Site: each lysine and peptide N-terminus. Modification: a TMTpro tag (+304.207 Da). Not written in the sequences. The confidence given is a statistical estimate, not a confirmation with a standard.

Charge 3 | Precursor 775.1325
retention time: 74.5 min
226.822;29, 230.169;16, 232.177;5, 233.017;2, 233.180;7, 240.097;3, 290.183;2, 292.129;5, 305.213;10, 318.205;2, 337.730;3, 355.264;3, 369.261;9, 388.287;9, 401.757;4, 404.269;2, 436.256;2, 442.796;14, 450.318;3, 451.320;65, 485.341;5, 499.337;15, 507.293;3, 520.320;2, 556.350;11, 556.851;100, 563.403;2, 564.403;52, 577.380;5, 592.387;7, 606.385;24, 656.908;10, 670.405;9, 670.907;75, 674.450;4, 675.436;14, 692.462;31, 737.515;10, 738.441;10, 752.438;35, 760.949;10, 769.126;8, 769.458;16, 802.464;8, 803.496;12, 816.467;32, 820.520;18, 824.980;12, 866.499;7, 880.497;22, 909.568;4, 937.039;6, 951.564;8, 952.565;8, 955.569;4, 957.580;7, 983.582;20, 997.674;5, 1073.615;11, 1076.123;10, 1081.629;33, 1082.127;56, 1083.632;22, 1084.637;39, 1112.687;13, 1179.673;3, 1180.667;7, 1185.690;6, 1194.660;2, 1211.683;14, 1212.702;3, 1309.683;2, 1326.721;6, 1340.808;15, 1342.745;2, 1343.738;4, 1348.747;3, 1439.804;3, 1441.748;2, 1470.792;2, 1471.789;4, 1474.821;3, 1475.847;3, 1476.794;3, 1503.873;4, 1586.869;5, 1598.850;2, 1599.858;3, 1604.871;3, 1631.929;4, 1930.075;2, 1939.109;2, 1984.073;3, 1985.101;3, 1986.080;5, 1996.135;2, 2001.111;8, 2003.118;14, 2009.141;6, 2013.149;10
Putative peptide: KFLDVEYQQLK [0.99]
Backbone bonds with an ion: 10 of 10
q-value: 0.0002
Order not shown by the fragments: none
Marked peaks: 292.129 [int. YQ] | 305.213 [intact tag] | 369.261 [b1 2+] | 442.796 [b2 2+] | 451.320 [y1] | 499.337 [b3 2+] | 556.851 [b4 2+] | 564.403 [y2] | 606.385 [b5 2+] | 670.907 [b6 2+] | 674.450 [y3-H2O] | 675.436 [y3-NH3] | 692.462 [y3] | 737.515 [b1] | 752.438 [b7 2+] | 769.126 [precursor-H2O 3+] | 769.458 [precursor-NH3 3+] | 803.496 [y4-NH3] | 816.467 [b8 2+] | 820.520 [y4] | 880.497 [b9 2+] | 937.039 [b10 2+] | 983.582 [y5] | 997.674 [b3] | 1112.687 [b4] | 1194.660 [y7-NH3] | 1309.683 [y8-NH3] | 1326.721 [y8] | 1340.808 [b6] | 1439.804 [y9] | 1503.873 [b7] | 1586.869 [y10] | 1631.929 [b8]

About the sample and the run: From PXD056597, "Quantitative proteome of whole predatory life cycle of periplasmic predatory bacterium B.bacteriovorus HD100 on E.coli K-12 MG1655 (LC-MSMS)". The sample was obtained from Bdellovibrio bacteriovorus HD100. Sample details: strain: HD100 and K-12 MG1655; material: cell pellet; genotype: wild type; medium: Ca/HEPES buffer. Digestion of the proteins employed trypsin. Acquired on Orbitrap Fusion Lumos.